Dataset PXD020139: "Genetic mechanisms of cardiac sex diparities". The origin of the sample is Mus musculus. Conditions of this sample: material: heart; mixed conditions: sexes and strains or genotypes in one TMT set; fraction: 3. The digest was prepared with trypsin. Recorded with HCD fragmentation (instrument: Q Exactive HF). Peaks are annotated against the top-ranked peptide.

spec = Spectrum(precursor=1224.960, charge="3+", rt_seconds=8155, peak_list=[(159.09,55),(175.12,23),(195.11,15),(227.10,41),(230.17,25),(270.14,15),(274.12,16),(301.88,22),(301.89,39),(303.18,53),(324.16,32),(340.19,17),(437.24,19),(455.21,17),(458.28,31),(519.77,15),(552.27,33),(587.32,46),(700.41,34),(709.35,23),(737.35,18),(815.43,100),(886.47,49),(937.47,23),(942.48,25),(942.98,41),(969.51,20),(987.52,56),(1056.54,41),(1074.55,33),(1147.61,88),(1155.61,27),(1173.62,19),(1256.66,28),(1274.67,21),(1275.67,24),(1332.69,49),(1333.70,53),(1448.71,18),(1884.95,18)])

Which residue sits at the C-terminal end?
Arginine (R)

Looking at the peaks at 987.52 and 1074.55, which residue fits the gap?
Measured gap 87.03 versus residue mass 87.03: a match to serine (S).

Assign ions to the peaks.
159.09 is W immonium; 175.12 is y1; 195.11 is internal PP; 227.10 is internal EP; 230.17 is intact tag; 274.12 is internal SW; 303.18 is y2; 324.16 is internal EPP; 340.19 is internal PEL; 437.24 is internal PPEL; 455.21 is internal PELD; 458.28 is b2; 552.27 is internal PPELD; 587.32 is b3; 700.41 is b4; 815.43 is b5; 886.47 is b6; 937.47 is y8; 942.48 is y18²⁺; 942.98 is y18²⁺+i; 969.51 is b7-H2O; 987.52 is b7; 1056.54 is b8-H2O; 1074.55 is b8; 1147.61 is y10; 1155.61 is b9-H2O; 1173.62 is b9; 1256.66 is b10-H2O; 1274.67 is b10; 1275.67 is y12; 1332.69 is y13; 1333.70 is y13+i

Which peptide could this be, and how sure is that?
1. [+229.1629]-IDEIDATSVTISWEPPELDGGAPLSGYVVEQR, 0.99

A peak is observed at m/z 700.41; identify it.
You are looking at b4 at m/z 700.41, which corresponds to the first 4 residues (IDEI), charge 1+.

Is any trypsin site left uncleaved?
No site was missed.

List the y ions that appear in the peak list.
y1, y2, y8, y10, y12, y13 and y18.

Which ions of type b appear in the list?
b2, b3, b4, b5, b6, b7, b8, b9 and b10.